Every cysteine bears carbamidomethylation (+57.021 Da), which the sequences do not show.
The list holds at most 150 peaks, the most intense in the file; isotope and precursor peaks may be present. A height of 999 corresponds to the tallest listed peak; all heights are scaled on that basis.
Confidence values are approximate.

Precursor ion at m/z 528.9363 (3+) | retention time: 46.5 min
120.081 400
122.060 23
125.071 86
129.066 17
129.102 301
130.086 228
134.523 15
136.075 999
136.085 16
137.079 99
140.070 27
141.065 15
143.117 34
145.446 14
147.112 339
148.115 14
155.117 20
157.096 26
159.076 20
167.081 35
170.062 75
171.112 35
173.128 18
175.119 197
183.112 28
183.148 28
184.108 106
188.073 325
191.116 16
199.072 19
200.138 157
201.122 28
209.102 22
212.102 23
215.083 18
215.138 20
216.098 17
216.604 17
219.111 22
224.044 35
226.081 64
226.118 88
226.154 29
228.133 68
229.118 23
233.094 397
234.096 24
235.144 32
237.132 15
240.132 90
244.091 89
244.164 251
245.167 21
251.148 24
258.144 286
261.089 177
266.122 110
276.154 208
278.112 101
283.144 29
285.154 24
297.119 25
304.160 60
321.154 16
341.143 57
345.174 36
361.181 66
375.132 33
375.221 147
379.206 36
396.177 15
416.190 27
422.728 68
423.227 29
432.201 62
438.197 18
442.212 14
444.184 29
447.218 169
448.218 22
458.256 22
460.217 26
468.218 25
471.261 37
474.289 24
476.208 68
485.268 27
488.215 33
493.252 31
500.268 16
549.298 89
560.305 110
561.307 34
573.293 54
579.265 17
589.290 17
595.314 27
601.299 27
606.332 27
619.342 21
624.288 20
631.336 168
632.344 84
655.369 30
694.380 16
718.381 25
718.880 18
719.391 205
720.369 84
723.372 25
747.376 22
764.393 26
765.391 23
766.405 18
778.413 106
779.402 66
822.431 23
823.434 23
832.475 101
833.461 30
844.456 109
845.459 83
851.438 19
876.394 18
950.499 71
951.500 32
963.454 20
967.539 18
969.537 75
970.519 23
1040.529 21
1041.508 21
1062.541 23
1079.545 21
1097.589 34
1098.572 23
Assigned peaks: 147.112 y1, 276.154 y2, 375.221 y3, 474.289 y4, 719.391 y7, 832.475 y8, 969.537 y9, 485.268 y9²⁺, 1097.589 y11, 549.298 y11²⁺, 261.089 b2, 375.132 b3, 488.215 b4, 129.102 y1-H2O, 130.086 y1-NH3, 258.144 y2-H2O, 718.381 y14-H2O²⁺, 468.218 b9-H2O²⁺, 233.094 a2, 460.217 a4, 266.122 int(GAH), 285.154 int(NIG), 345.174 int(SSAV), 379.206 int(IGAH), 148.115 y1 isotope, 234.096 a2 isotope, 718.880 y14-H2O²⁺ isotope
Sequence: MENIGAHLSSAVVEK
Estimated probability: 0.99
PTMs: none | Order taken from the database: M1-E2, G5-A6, S9-A11

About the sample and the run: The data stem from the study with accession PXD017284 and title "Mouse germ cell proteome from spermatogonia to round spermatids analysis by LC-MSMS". The origin of the sample is Mus musculus. Sample details: material: male germ cells; fraction: fraction 2. Proteolytic enzyme: trypsin. Fragment spectra were generated by HCD and measured on Q Exactive HF.